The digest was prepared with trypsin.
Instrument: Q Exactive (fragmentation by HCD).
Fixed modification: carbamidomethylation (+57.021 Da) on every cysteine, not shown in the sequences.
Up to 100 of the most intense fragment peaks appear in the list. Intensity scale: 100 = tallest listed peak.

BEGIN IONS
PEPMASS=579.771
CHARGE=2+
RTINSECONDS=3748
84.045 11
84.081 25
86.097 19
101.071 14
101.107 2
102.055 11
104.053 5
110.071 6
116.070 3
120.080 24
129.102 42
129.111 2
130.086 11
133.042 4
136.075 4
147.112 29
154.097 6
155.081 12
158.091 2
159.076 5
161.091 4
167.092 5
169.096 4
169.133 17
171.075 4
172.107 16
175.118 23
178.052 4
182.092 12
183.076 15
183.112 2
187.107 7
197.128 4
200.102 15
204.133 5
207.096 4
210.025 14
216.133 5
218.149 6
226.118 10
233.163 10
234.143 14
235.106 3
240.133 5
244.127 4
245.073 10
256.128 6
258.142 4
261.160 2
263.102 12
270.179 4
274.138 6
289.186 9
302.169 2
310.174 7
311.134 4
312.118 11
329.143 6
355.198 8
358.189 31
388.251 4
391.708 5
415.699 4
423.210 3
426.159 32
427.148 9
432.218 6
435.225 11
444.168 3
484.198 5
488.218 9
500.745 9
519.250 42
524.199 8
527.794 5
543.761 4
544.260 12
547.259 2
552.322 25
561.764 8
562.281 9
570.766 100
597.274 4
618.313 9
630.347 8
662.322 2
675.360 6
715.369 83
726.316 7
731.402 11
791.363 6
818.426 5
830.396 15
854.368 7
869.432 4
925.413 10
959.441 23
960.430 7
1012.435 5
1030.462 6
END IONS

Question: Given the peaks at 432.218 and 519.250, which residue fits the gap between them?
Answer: Difference 87.032, in line with serine (S) (residue mass 87.032).

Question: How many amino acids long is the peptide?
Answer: Residue count: 10.

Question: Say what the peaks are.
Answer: y1 +R at 175.12, y3 +QE at 432.22, y4 +S at 519.25, y5 +V at 618.31, y6 +P at 715.37, y6++ at 358.19, y7 +D at 830.40, y7++ at 415.70, y8 +E at 959.44, y9 +A at 1030.46, b2 +QA at 200.10, b3 +E at 329.14, b4 +D at 444.17, y1-NH3 at 158.09, b2-H2O at 182.09, b2-NH3 at 183.08, b3-H2O at 311.13, b3-NH3 at 312.12, b4-H2O at 426.16, b4-NH3 at 427.15, b5-NH3 at 524.20, a1 at 101.07, a2 at 172.11, precursor-H2O++ at 570.77, internal-VS-H2O at 169.10, internal-PV-CO at 169.13, internal-VS at 187.11, internal-PV at 197.13, internal-ED at 245.07, immonium E-H2O at 84.05, immonium E at 102.06, immonium R at 129.11

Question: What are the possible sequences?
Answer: QAEDPVSQER (firm)

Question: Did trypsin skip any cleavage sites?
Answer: No missed cleavages.

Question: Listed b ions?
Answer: b2, b3 and b4.

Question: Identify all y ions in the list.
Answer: y1, y3, y4, y5, y6, y7, y8 and y9.

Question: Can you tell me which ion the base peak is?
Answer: The ion precursor-H2O++ gives the peak at m/z 570.766; it corresponds to the whole peptide after loss of water.